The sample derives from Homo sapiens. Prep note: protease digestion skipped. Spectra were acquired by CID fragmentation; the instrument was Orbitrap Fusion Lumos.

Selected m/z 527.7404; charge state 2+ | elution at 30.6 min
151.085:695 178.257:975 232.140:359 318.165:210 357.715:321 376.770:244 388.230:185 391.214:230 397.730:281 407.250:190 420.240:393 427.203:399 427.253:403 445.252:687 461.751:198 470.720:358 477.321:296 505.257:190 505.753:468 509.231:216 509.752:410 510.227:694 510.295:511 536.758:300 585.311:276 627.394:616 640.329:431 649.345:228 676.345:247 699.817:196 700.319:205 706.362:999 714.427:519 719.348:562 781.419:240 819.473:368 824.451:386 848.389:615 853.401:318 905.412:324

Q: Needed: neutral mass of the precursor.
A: With 1.00728 as the proton mass, (m/z − 1.00728) × 2 = 1053.466 Da.

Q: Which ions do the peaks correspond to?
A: 232.14 [y2 +GR], 388.23 [y4 +GV], 445.25 [y5 +G], 649.35 [y7 +GF], 706.36 [y8 +G], 853.40 [y9 +M(ox)], 427.20 [y9^2+], 470.72 [y10^2+ +S]

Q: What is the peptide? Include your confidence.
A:
1. NSM(ox)GGFGGVGR, very strong

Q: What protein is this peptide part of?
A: Myelin expression factor 2 (MYEF2, Q9P2K5), residues 390 to 400.

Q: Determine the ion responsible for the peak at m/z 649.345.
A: The peak at m/z 649.345 comes from y7, that is, the last 7 residues (GFGGVGR), charge 1+.

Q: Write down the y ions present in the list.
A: y2, y4, y5, y7, y8, y9 and y10.

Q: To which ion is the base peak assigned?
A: mz=706.362; ion=y8; description=the last 8 residues (GGFGGVGR), charge 1+